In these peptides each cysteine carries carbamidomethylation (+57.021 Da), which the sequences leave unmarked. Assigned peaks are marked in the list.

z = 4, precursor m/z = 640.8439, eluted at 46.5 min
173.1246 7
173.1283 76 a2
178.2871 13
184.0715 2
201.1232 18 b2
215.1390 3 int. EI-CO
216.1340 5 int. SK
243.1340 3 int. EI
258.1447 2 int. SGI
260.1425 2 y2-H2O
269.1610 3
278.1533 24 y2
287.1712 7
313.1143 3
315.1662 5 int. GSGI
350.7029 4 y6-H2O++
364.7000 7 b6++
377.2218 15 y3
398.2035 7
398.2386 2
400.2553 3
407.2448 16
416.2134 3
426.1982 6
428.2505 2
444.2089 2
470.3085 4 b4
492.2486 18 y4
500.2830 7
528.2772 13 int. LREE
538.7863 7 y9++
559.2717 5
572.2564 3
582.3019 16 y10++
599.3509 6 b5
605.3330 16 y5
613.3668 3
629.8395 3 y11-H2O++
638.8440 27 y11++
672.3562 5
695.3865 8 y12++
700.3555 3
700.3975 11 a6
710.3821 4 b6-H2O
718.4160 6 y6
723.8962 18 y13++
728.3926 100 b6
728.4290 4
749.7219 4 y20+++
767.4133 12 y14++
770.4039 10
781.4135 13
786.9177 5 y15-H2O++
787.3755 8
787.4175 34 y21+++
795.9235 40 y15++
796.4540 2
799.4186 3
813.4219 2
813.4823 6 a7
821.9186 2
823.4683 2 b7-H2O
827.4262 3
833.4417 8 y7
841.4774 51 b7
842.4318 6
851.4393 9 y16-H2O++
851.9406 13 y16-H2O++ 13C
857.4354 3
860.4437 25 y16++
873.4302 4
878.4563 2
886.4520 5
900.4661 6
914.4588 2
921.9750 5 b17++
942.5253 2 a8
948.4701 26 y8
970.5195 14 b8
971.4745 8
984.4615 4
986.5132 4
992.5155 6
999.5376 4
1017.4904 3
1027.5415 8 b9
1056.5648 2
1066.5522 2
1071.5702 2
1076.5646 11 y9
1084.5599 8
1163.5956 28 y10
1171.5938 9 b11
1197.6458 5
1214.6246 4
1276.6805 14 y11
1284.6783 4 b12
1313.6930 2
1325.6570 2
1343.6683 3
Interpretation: SLLREEIEGSGILSKDDIIDVMK
Confidence in the match: 99%
PTMs: none | Precursor mass error: -0.0 ppm | Matched intensity: 76% | Cleavages seen: 20 of 22 | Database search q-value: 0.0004 | Protein: DNA-directed RNA polymerase subunit beta (rpoB, P0A8V4) | Protein positions: 408-430 | Protein's organism: Escherichia coli | Residues whose order the peaks leave open: S1-L2, M22-K23

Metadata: Species of origin: Escherichia coli. The sample: run type: fraction series; strain: K12; material: affinity pull-down eluate from cell lysate; genotype: SPA-tagged nusG; treatment: anti-FLAG pull-down, bait NusG; extract: sulfo-SDA crosslinked tryptic peptides, peptide size exclusion fraction; fraction: SEC fraction 06. The digesting enzyme was trypsin. Instrument used: Orbitrap Fusion Lumos.